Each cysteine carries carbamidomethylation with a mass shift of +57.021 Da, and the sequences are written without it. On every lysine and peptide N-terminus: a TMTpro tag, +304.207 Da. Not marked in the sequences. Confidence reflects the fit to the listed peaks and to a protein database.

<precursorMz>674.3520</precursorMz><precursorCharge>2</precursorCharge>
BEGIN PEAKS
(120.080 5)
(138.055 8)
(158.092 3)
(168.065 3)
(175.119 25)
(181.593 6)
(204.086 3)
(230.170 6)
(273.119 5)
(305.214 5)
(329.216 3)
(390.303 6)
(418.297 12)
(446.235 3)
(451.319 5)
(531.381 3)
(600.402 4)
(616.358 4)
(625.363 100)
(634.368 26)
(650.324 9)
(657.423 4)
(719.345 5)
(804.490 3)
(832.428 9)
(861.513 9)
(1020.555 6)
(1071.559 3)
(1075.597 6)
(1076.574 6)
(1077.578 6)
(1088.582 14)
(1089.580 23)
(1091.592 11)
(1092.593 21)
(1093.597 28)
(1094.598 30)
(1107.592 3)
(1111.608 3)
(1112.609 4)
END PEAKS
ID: LLS(ph)GFGVDR
Match probability: 0.99
Formula: C51[13C]7H96N13[15N]2O19P
Calculated mass: 1346.6920 Da
Intensity explained: 48%
Protein: Tensin-1 (Tns1, E9Q0S6)
Order not shown by the fragments: G4-F5, G6-D8
Annotation:
| m/z | ion |
|---|---|
| 120.080 | imm. F |
| 158.092 | y1-NH3 |
| 175.119 | y1 |
| 273.119 | y2-NH3 |
| 305.214 | tag ion |
| 390.303 | a1 |
| 418.297 | b1 |
| 446.235 | y4 |
| 531.381 | b2 |
| 600.402 | b3-H3PO4 |
| 625.363 | precursor-H3PO4^2+ |
| 650.324 | y6 |
| 657.423 | b4-H3PO4 |
| 719.345 | y7-H3PO4 |
| 804.490 | b5-H3PO4 |
| 832.428 | y8-H3PO4 |
| 861.513 | b6-H3PO4 |

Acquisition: Species sampled: Mus musculus. The sample: strain: Collaborative Cross strains (mixed in multiplex); material: heart; treatment: fasted 6 hours; extract: Fe-NTA phosphopeptide enrichment; multiplexed samples: male and female mice of 58 Collaborative Cross strains plus pooled reference. Protein cleavage by trypsin. Ions fragmented via HCD.